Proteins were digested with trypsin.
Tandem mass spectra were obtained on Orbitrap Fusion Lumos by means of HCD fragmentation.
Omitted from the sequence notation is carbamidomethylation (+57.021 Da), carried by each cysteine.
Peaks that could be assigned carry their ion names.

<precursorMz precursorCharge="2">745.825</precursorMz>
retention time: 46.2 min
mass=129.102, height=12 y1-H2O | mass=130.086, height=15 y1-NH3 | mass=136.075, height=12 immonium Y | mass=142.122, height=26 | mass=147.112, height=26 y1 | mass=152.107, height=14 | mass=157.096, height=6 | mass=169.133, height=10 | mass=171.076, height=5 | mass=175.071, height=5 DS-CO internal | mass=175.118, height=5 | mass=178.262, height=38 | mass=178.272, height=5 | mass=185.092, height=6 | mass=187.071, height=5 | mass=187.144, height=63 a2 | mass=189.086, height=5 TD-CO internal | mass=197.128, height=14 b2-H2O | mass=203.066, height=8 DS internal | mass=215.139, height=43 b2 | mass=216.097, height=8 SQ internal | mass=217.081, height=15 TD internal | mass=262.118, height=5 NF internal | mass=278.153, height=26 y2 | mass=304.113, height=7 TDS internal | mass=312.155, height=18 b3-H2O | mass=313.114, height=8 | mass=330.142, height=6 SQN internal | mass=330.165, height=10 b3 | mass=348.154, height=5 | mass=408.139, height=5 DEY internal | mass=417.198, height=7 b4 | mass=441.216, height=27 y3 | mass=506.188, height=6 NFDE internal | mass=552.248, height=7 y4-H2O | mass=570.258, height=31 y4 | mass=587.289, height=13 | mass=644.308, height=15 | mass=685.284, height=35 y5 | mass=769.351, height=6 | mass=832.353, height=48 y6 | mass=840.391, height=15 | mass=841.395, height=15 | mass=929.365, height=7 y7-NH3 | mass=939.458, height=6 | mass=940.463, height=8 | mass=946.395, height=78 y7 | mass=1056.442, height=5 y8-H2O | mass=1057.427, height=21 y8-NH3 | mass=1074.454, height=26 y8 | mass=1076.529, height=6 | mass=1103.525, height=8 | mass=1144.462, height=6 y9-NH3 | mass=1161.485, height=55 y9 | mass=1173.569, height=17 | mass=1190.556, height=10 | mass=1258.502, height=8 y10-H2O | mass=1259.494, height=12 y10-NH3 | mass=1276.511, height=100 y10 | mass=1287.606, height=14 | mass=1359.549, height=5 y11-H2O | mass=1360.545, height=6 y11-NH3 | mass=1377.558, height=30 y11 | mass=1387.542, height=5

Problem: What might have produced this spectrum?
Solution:
#1 LTDSQNFDEYMK - high